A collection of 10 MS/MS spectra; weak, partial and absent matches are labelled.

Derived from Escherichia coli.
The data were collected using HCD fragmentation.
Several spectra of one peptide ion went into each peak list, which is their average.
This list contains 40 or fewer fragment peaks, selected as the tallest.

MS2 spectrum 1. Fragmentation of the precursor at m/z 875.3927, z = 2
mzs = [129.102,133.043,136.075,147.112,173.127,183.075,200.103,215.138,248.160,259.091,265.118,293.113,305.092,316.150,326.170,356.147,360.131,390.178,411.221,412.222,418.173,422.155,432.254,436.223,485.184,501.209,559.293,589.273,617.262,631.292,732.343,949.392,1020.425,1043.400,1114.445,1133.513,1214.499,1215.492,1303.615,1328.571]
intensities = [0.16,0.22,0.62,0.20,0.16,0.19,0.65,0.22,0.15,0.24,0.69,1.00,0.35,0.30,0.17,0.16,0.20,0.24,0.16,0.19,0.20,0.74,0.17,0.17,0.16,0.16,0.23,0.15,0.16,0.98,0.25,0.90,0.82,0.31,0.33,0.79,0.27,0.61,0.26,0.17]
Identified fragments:
- 129.10: y1-18
- 133.04: C(cam) immonium
- 147.11: y1
- 183.08: b2-17
- 200.10: b2
- 305.09: C[+57.0215]SG internal
- 356.15: PEE internal
- 360.13: b3
- 418.17: C[+57.0215]SGI internal
- 485.18: PEEE internal
- 589.27: a6
- 617.26: b6
- 631.29: y5
- 732.34: y6
- 949.39: y8
- 1020.43: y9
- 1133.51: y10
- 1303.62: y12
- 1328.57: b13-17
Candidate: AQC[+57.0215]SGILAGC[+57.0215]TPEEEK (prob. 99%)
PTMs: carbamidomethylation on C3 and carbamidomethylation on C10 | Monoisotopic mass: 1748.7709 Da | Protein's organism: Escherichia coli

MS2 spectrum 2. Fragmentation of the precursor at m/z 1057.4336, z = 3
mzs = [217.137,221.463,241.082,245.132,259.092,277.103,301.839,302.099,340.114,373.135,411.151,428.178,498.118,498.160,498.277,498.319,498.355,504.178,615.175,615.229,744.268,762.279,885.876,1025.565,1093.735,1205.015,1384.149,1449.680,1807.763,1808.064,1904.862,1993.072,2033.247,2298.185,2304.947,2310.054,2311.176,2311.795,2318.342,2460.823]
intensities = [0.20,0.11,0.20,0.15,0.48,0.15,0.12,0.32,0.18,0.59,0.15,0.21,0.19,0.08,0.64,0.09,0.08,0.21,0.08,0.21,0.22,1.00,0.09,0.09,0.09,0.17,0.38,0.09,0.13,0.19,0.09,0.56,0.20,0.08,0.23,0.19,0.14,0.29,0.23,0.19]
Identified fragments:
- 259.09: y2-18
- 277.10: y2
- 302.10: b3
- 373.14: b4
- 428.18: QPDS internal
- 504.18: b5
- 615.23: PDSGEE internal
- 744.27: y7-18
- 762.28: y7
- 1205.02: b21^2
- 1449.68: b13
- 1807.76: b16
Candidate: DGEAMPIEN[+0.9840]HLQLNDETEENQPDSGEEE (prob. 75%) / DGEAMPIENHLQLN[+0.9840]DETEENQPDSGEEE (prob. 10%)
Same sequence; the site is what is uncertain.
Protein's organism: Escherichia coli

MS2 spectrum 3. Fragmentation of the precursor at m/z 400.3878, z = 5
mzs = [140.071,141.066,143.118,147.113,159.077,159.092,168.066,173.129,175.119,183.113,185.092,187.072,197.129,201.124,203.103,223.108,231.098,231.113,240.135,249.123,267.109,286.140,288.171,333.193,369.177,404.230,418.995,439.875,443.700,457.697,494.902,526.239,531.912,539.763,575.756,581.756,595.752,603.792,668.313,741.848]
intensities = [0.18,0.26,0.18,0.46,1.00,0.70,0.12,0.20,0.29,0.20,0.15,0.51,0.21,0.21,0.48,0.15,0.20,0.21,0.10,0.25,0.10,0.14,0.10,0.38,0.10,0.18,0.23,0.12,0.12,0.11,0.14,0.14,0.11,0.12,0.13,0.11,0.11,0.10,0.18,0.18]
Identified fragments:
- 147.11: y1
- 159.08: a2
- 159.09: W immonium
- 173.13: VT-28 internal
- 183.11: VT-18 internal
- 187.07: b2
- 201.12: VT internal
- 203.10: TE-28 internal
- 231.10: TE internal
- 267.11: EH internal
- 286.14: b3
- 333.19: y2
- 369.18: b4-18
- 404.23: y3
- 494.90: y11^3
- 539.76: y8^2
- 603.79: y9^2
- 668.31: y10^2
- 741.85: y11^2
Candidate: DAVTEFEQHRDEHAWK (prob. 99%)
PTMs: none | Monoisotopic mass: 1996.9028 Da | Protein's organism: Escherichia coli

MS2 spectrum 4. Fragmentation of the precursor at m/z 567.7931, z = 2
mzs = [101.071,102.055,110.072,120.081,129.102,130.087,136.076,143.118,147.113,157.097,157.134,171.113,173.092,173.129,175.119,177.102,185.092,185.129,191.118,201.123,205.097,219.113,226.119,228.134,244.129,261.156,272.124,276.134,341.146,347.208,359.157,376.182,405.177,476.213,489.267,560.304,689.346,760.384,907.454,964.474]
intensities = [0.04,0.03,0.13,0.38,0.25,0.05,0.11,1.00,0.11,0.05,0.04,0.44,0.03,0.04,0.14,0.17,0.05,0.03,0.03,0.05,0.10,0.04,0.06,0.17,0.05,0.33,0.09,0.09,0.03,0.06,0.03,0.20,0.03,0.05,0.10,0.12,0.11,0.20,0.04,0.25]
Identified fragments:
- 102.06: E immonium
- 120.08: F immonium
- 129.10: y1-18
- 130.09: y1-17
- 143.12: a2
- 147.11: y1
- 157.10: VG internal
- 157.13: AL-28 internal
- 171.11: b2
- 177.10: GF-28 internal
- 185.13: AL internal
- 191.12: FA-28 internal
- 205.10: GF internal
- 219.11: FA internal
- 228.13: b3
- 244.13: y2-17
- 261.16: y2
- 272.12: AEA internal
- 276.13: GFA internal
- 359.16: y3-17
- 376.18: y3
- 405.18: GFAE internal
- 489.27: y4
- 560.30: y5
- 689.35: y6
- 760.38: y7
- 907.45: y8
- 964.47: y9
Candidate: AVGFAEALN[+0.9840]NK (prob. 95%)
PTMs: deamidation on N9 | Monoisotopic mass: 1133.5717 Da | Protein's organism: Escherichia coli

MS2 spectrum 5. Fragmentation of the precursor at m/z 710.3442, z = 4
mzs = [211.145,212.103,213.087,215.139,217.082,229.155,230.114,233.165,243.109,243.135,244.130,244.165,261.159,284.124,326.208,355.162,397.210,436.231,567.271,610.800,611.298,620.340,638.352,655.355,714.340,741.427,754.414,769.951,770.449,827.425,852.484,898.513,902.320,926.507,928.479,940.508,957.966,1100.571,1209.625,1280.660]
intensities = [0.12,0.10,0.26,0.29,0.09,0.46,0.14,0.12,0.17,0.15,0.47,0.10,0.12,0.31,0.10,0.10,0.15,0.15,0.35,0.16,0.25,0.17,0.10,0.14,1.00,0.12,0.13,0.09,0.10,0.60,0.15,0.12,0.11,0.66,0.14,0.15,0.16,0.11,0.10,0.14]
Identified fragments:
- 244.17: a3
- 284.12: PDA internal
- 355.16: PDAA internal
- 436.23: y3
- 567.27: y4
- 714.34: y5
- 741.43: b7
- 827.43: y6
- 898.51: a9
- 926.51: b9
- 940.51: y7
- 1209.63: b12
- 1280.66: b13
Candidate: ATVIRAEGQPDAAMEDGDALIFMNFR (prob. 90%)
PTMs: none | Monoisotopic mass: 2837.3476 Da | Protein's organism: Escherichia coli

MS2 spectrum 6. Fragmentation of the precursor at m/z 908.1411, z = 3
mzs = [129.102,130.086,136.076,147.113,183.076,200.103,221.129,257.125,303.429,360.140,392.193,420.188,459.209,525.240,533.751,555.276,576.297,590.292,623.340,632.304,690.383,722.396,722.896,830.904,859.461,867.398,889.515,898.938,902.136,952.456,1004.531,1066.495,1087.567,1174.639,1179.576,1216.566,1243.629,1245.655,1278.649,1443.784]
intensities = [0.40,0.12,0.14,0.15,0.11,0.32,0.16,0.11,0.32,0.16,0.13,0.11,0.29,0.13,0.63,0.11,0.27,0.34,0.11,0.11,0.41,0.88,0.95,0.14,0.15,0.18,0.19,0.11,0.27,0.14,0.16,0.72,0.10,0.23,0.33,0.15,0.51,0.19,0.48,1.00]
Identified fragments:
- 129.10: y1-18
- 130.09: y1-17
- 136.08: Y immonium
- 147.11: y1
- 183.08: b2-17
- 200.10: b2
- 257.13: b3
- 392.19: a4
- 420.19: b4
- 525.24: b10-18^2
- 555.28: PTAGLD internal
- 623.34: y12^2
- 690.38: y6
- 722.40: y14^2
- 722.90: y14^2+i
- 889.52: y8
- 902.14: p-18^3
- 952.46: b9
- 1174.64: y11
- 1443.78: y14
Candidate: AQGYKPSGYN[+0.9840]IVPTAGLDAKPFVAEK (prob. 90%)
PTMs: deamidation on N10 | Monoisotopic mass: 2721.4014 Da

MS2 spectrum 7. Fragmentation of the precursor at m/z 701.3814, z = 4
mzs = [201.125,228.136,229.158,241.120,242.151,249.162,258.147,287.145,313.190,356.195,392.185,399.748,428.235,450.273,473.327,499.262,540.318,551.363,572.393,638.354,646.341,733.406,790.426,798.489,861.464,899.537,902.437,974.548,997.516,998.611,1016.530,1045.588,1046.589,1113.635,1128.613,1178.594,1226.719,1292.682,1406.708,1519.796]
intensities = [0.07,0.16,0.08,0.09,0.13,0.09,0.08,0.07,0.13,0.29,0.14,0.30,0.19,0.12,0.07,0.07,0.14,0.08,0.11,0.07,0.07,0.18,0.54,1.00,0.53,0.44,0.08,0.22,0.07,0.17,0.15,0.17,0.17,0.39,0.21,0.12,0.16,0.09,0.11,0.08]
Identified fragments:
- 258.15: a3
- 392.19: YLD internal
- 399.75: y7^2
- 450.27: y8^2
- 473.33: y4
- 572.39: y5
- 798.49: y7
- 899.54: y8
- 998.61: y9
- 1113.64: y10
- 1226.72: y11
Candidate: DAVLGDFRPDLTLYLDVTPEVGLKR (prob. 90%)
PTMs: none | Monoisotopic mass: 2801.4963 Da | Protein's organism: Escherichia coli

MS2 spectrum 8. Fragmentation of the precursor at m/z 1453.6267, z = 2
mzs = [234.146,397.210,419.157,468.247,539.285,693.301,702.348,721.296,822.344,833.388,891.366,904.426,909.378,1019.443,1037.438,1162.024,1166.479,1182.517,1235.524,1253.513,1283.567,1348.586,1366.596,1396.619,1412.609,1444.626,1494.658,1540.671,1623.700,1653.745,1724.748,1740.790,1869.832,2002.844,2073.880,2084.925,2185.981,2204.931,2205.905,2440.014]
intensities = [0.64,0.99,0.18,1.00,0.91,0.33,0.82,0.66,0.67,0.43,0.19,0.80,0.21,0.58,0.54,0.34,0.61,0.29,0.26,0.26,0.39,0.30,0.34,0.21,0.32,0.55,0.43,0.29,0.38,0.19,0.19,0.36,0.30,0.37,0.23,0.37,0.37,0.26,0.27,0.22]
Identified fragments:
- 234.15: y2
- 397.21: y3
- 419.16: b4-18
- 468.25: y4
- 539.29: y5
- 693.30: a6
- 702.35: y6
- 721.30: b6
- 822.34: b7
- 833.39: y7
- 891.37: b8-18
- 904.43: y8
- 909.38: b8
- 1037.44: b9
- 1162.02: y20^2
- 1166.48: b10
- 1182.52: y10
- 1253.51: b11
- 1283.57: y11
- 1348.59: b12-18
- 1366.60: b12
- 1412.61: y12
- 1444.63: p-18^2
- 1494.66: b13
- 1540.67: y13
- 1623.70: b14
- 1653.75: y14
- 1724.75: b15
- 1740.79: y15
- 1869.83: y16
- 2002.84: b17
- 2073.88: b18
- 2084.93: y18
- 2185.98: y19
- 2204.93: b19
- 2205.91: b19+i
Candidate: DAYSFHTSQESLQETYDAMYAAYSK (prob. 99%)
PTMs: none | Monoisotopic mass: 2905.2389 Da | Protein's organism: Escherichia coli

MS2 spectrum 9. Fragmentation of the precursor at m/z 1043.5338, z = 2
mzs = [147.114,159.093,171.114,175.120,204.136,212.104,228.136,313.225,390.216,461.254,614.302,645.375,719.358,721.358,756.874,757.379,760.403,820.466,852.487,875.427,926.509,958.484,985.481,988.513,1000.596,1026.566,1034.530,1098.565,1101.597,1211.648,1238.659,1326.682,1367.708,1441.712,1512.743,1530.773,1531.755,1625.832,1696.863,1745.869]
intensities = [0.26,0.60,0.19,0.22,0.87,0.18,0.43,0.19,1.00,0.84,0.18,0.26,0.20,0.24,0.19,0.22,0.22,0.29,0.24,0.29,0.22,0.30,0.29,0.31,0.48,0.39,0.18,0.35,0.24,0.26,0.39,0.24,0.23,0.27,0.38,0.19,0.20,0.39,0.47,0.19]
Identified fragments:
- 147.11: y1
- 159.09: W immonium
- 171.11: b2
- 204.14: y2
- 228.14: b3
- 390.22: y3
- 461.25: y4
- 645.38: y6
- 721.36: b13^2
- 756.87: b14^2
- 757.38: y13-17^2
- 760.40: y7
- 875.43: y8
- 958.48: y17^2
- 985.48: b9
- 988.51: y9
- 1034.53: p-18^2
- 1098.57: b10
- 1101.60: y10
- 1211.65: b11
- 1238.66: y11
- 1326.68: b12
- 1367.71: y12
- 1441.71: b13
- 1512.74: b14
- 1530.77: y13
- 1531.76: y13+i
- 1625.83: b15
- 1696.86: b16
- 1745.87: y15
Candidate: AVGLSQYEHLIDDAIAWGK (prob. 99%)
PTMs: none | Monoisotopic mass: 2085.0531 Da

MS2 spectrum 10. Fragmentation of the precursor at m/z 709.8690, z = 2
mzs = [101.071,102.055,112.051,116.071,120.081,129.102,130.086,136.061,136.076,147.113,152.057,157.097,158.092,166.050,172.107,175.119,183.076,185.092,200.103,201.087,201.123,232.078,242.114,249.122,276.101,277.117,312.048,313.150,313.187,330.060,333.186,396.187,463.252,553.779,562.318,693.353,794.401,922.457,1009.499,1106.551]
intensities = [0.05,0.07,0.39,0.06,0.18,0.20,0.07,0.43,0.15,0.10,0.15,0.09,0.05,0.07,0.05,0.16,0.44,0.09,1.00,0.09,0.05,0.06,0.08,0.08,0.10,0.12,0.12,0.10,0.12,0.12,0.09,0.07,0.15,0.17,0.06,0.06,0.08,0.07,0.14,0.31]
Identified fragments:
- 101.07: Q immonium
- 129.10: y1-18
- 130.09: y1-17
- 147.11: y1
- 157.10: PS-28 internal
- 172.11: a2
- 183.08: b2-17
- 185.09: PS internal
- 200.10: b2
- 242.11: PSG internal
- 313.15: PSGA internal
- 313.19: b3
- 463.25: y4
- 553.78: y11^2
- 562.32: y5
- 693.35: y6
- 794.40: y7
- 922.46: y9
- 1009.50: y10
- 1106.55: y11
Candidate: AQLPSGATMVNTTK (prob. 99%)
PTMs: none | Monoisotopic mass: 1417.7235 Da | Protein's organism: Escherichia coli